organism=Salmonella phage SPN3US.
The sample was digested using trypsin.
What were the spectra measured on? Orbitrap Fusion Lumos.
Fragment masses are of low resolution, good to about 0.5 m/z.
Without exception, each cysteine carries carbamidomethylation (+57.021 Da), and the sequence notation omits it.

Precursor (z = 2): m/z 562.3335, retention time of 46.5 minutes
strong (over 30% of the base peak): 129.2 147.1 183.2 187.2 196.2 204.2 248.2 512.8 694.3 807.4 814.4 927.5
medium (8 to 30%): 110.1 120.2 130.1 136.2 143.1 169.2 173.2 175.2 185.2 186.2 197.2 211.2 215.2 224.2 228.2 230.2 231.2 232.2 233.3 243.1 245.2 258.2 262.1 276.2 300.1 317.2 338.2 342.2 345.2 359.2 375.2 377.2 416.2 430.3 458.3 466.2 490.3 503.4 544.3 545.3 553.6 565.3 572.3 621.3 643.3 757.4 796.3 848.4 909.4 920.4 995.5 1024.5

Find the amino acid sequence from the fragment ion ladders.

The neutral mass is 1122.652 Da for the 2+ precursor at m/z 562.3335.

y series (read from the C-terminus; start 19.018, water plus a proton):
y1 175.2: +156.2 = R
y3 345.2: +170.0 = a gap that fits A + V, or G + L/I (order open)
y4 458.3: +113.1 = L/I
y5 572.3: +114.0 = N
y6 643.3: +71.0 = A
y7 757.4: +114.1 = N
y8 814.4: +57.0 = G
y9 927.5: +113.1 = L/I
y10 1024.5: +97.0 = P
Step from the last y ion to MH+: 99.2 = V

Combined: VPLGNANL{170.0}R. These steps give only the mass of each gap. Read L as L or I.

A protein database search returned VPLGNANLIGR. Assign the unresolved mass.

IG accounts for the 170.0 gap (calc. 170.106).
Peptide mass: 1122.651 Da (calculated).

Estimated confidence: confident, 99%
Marked peaks: a2 = 169.2, y1 = 175.2, y3 = 345.2, y4 = 458.3, y10++ = 512.8, prec-H2O++ = 553.6, y5 = 572.3, y6 = 643.3, y7 = 757.4, y8 = 814.4, y9 = 927.5, y10 = 1024.5